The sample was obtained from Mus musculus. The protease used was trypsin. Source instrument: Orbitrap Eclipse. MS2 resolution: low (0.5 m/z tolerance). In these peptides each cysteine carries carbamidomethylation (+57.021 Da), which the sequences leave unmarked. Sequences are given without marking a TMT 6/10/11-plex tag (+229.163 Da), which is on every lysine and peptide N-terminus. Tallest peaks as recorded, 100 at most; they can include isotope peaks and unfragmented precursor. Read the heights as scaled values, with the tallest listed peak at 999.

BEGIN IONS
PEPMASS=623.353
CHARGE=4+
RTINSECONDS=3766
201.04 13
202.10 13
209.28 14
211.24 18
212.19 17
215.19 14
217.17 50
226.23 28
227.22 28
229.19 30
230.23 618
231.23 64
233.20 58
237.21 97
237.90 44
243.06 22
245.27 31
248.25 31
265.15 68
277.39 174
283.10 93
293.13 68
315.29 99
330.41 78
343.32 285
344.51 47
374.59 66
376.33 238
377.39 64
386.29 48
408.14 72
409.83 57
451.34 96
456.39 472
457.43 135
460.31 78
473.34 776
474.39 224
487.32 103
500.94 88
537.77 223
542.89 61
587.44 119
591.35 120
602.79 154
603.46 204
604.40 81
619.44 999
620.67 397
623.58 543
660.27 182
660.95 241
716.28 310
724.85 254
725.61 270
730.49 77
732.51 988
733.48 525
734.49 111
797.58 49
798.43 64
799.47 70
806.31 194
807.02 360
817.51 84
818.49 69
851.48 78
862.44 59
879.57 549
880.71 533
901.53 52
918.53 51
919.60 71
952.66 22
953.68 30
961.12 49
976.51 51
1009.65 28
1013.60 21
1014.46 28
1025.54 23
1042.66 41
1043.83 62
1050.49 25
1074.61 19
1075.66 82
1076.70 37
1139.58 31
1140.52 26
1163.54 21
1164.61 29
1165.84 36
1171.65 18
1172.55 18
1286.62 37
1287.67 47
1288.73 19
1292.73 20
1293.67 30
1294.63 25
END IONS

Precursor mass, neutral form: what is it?
The calculation (m/z − 1.00728) × 4 returns 2489.383 Da.

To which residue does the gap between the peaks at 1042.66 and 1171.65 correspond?
The interval measures 128.99 and matches glutamate (E), residue mass 129.04.

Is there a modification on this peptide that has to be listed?
No, there is none to report.

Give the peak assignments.
376.33 = y1 +K, 473.34 = y2 +P, 237.21 = y2^2, 587.44 = y3 +N, 602.79 = y6^2 +MKE, 660.27 = y7^2 +D, 724.85 = y8^2 +E, 806.31 = y9^2 +Y, 343.32 = b1 +I, 456.39 = b2 +L, 619.44 = b3 +Y, 732.51 = b4 +L, 879.57 = b5 +F, 1042.66 = b6 +Y, 1171.65 = b7 +E, 1286.62 = b8 +D, 952.66 = b11^2 +MKE, 315.29 = a1, 591.35 = a3, 377.39 = y1 iso1, 457.43 = b2 iso1, 474.39 = y2 iso1, 733.48 = b4 iso1

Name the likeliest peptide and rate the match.
1. ILYLFYEDMKENPK (almost certain)

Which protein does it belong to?
Sulfotransferase 1 family member D1 (Sult1d1, Q3UZZ6), residues 188 to 201.

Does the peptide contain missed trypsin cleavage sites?
Yes: after K10 (1 in all).

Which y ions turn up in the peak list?
y1, y2, y3, y6, y7, y8 and y9.